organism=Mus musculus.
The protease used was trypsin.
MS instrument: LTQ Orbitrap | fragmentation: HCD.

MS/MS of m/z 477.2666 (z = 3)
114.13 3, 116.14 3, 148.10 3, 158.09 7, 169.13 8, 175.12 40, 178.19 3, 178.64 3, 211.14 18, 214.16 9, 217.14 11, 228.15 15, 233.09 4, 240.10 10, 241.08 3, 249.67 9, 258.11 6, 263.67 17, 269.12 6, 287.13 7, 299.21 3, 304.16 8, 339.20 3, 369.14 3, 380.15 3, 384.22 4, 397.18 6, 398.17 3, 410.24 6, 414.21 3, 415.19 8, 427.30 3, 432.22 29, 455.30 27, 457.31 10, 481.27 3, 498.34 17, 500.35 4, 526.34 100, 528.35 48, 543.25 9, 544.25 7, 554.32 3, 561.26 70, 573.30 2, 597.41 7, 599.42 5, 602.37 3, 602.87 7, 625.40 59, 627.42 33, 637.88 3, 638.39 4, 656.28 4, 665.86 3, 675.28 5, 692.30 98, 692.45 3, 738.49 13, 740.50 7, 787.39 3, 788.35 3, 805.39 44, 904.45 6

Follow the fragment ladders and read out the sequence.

The neutral mass calculated from the precursor m/z 477.2666 and charge 3+ is 1428.778 Da.

y ladder, starting at 19.018 for water plus a proton, read from the C-terminus:
y1 175.12: +156.10 = R
y2 304.16: +129.04 = E
y3 432.22: +128.06 = Q
y4 561.26: +129.04 = E
y5 692.30: +131.04 = M
y6 805.39: +113.09 = L/I
y7 904.45: +99.06 = V
Delta mass, final y ion to intact peptide (MH+): 525.34 = unidentified residues

For the b series, read from the N-terminus and start from a proton (1.007):
b ion 455.30: +454.29 = unidentified residues
b ion 526.34: +71.04 = A
b ion 625.40: +99.06 = V
b ion 738.49: +113.09 = L/I

These singly charged ions give only part of the sequence: [454.29]AVLMEQER. Any L could be I.

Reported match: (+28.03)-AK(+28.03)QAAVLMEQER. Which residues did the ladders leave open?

The gap of 454.29 is (+28.03)-AK(+28.03)QA, calculated 454.290.
Whole peptide: calculated 1428.776 Da, measured 1428.778.

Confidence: 0.90
Assigned peaks: {"158.09": "y1-NH3", "175.12": "y1", "228.15": "b4^2", "240.10": "internal EQ-H2O", "258.11": "internal EQ", "263.67": "b5^2", "287.13": "y2-NH3", "304.16": "y2", "414.21": "y3-H2O", "415.19": "y3-NH3", "427.30": "a4", "432.22": "y3", "455.30": "b4", "498.34": "a5", "526.34": "b5", "543.25": "y4-H2O", "561.26": "y4", "597.41": "a6", "625.40": "b6", "665.86": "y11^2", "675.28": "y5-NH3", "692.30": "y5", "738.49": "b7", "805.39": "y6", "904.45": "y7"}